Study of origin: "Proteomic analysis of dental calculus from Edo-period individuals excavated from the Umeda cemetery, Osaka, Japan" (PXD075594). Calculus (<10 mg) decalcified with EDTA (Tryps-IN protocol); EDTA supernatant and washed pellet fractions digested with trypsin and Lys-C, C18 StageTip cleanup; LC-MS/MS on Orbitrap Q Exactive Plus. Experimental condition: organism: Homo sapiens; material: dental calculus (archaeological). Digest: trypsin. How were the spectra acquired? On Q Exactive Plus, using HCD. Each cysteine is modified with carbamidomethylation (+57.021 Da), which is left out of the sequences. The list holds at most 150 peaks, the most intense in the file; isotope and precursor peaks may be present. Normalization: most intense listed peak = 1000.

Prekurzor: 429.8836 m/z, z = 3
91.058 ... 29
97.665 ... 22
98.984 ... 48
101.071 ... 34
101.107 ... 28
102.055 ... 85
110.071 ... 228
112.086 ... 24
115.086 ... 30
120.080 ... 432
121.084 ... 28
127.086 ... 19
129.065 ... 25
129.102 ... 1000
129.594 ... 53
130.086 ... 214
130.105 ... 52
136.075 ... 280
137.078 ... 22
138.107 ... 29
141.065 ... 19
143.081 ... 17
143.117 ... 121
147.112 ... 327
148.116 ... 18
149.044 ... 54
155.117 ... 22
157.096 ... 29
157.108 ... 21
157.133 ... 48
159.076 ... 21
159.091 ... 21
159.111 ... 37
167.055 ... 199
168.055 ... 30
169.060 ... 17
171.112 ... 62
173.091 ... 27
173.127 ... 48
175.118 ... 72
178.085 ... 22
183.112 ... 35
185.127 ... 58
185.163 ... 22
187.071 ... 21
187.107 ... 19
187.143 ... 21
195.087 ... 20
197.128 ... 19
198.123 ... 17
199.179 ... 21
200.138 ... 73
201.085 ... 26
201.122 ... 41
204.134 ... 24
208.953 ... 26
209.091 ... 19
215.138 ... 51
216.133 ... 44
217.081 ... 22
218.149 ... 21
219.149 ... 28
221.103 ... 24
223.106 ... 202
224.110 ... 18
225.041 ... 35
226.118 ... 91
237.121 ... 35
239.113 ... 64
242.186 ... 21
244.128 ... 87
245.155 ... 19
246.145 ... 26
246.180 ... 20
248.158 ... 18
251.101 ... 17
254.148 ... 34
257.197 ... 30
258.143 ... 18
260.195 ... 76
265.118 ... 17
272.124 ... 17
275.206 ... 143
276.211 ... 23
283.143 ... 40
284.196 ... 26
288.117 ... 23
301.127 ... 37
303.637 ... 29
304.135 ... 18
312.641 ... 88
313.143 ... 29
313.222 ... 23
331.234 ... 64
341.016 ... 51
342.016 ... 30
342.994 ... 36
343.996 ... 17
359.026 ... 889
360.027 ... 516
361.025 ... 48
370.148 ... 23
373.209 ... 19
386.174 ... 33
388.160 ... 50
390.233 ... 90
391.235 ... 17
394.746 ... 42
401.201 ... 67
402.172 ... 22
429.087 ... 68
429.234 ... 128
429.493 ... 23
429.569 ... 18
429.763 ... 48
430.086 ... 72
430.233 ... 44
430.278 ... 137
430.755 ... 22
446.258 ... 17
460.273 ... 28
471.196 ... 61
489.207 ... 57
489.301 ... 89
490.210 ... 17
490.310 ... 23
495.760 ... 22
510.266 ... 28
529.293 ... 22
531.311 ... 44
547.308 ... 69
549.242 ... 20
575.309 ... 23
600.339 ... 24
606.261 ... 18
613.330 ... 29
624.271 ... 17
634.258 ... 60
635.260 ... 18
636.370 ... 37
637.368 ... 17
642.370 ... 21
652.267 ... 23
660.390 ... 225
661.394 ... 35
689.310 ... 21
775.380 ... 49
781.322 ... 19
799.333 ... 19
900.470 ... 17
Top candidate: SYHTYFVN(+0.98)KK
Chance of being right: 99%
Other candidates: n/a
Chemical formula: C61H86N14O17
Calculated mass: 1286.6295 Da
Share of listed intensity explained: 41%
Backbone bonds with an ion: 8 of 9
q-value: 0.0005
Neutral mass: 1286.629 Da
Order not fixed by the main ion series: S1-Y2
Assignments: 101.107 immonium K, 110.071 immonium H, 120.080 immonium F, 121.084 immonium F 13C, 129.102 y1-H2O+, 129.594 y2-NH3++, 130.086 y1-NH3+, 130.105 y1-H2O+ 13C, 136.075 immonium Y, 137.078 immonium Y 13C, 138.107 y2++, 147.112 y1+, 148.116 y1+ 13C, 187.107 y3-NH3++, 223.106 a2+, 224.110 a2+ 13C, 245.155 y4++, 251.101 b2+, 257.197 y2-H2O+, 275.206 y2+, 276.211 y2+ 13C, 370.148 b3-H2O+, 373.209 y3-NH3+, 388.160 b3+, 390.233 y3+, 391.235 y3+ 13C, 402.172 YHT internal, 471.196 b4-H2O+, 489.207 b4+, 489.301 y4+, 490.210 b4+ 13C, 510.266 y8-H2O++, 549.242 HTYF internal, 624.271 a5+, 634.258 b5-H2O+, 635.260 b5-H2O+ 13C, 636.370 y5+, 637.368 y5+ 13C, 652.267 b5+, 781.322 b6-H2O+, 799.333 b6+, 900.470 y7+